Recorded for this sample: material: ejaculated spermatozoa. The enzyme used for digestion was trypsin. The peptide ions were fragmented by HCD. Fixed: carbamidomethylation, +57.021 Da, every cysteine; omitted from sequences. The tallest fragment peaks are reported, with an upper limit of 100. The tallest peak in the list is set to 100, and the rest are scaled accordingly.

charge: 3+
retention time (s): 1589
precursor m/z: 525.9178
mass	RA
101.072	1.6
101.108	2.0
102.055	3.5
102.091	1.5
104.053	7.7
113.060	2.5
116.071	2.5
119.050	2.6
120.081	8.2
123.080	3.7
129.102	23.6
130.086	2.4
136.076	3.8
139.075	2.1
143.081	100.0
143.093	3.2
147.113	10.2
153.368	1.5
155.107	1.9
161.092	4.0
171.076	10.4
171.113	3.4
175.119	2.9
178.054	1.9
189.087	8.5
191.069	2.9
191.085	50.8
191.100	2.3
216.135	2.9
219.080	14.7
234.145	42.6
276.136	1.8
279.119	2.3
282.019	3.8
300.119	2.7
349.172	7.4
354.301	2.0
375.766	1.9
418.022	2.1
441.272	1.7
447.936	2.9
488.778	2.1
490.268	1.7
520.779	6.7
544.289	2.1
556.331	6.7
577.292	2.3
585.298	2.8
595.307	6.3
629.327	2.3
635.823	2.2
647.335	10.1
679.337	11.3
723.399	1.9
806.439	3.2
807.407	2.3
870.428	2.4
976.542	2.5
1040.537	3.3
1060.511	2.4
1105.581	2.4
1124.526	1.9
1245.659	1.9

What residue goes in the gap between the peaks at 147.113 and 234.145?
The peaks are 87.032 apart, matching serine (S) with residue mass 87.032.

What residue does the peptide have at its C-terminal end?
Lysine (K).

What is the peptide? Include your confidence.
SMSTEGLM(+15.99)KFVDSK (99%)

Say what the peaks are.
147.113 y1, 234.145 y2, 349.172 y3, 595.307 y5, 723.399 y6, 870.428 y7, 1040.537 y9, 520.779 y9(2+), 585.298 y10(2+), 635.823 y11(2+), 679.337 y12(2+), 219.080 b2, 129.102 y1-H2O, 130.086 y1-NH3, 216.135 y2-H2O, 577.292 y5-H2O, 806.439 y7-CH4SO, 976.542 y9-CH4SO, 488.778 y9-CH4SO(2+), 647.335 y12-CH4SO(2+), 191.085 a2, 161.092 internal-ST-CO, 171.076 internal-ST-H2O, 171.113 internal-GL, 189.087 internal-ST, 276.136 internal-M(+15.99)K, 490.268 internal-KFVD, 101.108 Imm-K, 102.055 Imm-E, 104.053 Imm-M, 120.081 Imm-F